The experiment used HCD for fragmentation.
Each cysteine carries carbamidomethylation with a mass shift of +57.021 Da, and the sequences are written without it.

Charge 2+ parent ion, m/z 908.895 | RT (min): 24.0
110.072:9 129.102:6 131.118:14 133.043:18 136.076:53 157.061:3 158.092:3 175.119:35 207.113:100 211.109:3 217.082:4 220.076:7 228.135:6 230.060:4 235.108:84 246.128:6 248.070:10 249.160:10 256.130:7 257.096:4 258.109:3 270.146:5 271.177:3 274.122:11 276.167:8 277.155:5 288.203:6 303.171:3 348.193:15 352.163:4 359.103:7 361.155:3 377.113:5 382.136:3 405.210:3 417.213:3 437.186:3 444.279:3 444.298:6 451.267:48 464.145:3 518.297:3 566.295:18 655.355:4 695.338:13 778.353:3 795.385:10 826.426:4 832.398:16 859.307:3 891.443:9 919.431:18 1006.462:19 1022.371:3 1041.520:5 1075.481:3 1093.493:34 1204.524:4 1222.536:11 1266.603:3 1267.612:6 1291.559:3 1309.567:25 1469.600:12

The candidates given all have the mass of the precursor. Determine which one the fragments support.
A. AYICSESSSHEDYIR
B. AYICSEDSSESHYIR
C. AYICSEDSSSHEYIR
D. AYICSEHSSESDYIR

The answer is A. The number of matched b and y ions is 14 for A, 10 for B, 10 for C and 10 for D.

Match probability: 99%
Annotated peaks: 207.113 a_2 | 235.108 b_2 | 136.076 imm(Y) | 451.267 y_3 | 175.119 y_1 | 1093.493 y_9 | 1309.567 y_11 | 1006.462 y_8 | 133.043 imm(C(cam)) | 566.295 y_4 | 919.431 y_7 | 832.398 y_6 | 348.193 b_3 | 695.338 y_5 | 1469.600 y_12 | 1222.536 y_10 | 274.122 int(IC) | 249.160 int(YI-CO) | 248.070 int(CS) | 110.072 imm(H) | 359.103 int(CSE-H2O) | 220.076 int(CS-CO) | 246.128 int(IC-CO) | 288.203 y_2 | 377.113 int(CSE) | 277.155 int(YI) | 1204.524 y_10-H2O | 217.082 int(SE) | 230.060 int(CS-H2O) | 271.177 y_2-NH3 | 1291.559 y_11-H2O | 1075.481 y_9-H2O | 158.092 y_1-NH3 | 382.136 int(HED) | 361.155 int(ICS) | 464.145 int(CSES) | 437.186 int(YIC)